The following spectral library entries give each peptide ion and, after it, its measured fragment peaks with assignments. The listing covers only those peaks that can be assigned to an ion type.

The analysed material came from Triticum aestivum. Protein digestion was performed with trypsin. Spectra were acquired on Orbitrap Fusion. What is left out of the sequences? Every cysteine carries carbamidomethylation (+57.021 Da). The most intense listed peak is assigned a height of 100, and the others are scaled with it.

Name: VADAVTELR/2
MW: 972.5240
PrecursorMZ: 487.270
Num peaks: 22
143.118 85 a2
158.092 1 y1-17
159.076 5 internal-AD-28
171.112 40 b2
175.119 15 y1
187.071 9 internal-AD
231.097 1 internal-TE
258.108 7 internal-ADA
271.176 4 y2-17
286.139 28 b3
288.202 22 y2
329.181 8 a4
357.176 12 b4
417.244 6 y3
501.266 2 y4-17
518.292 46 y4
617.360 33 y5
688.398 37 y6
785.410 3 y7-18
803.423 100 y7
856.449 3 y8-18
874.461 30 y8
Confidence: confident, 99%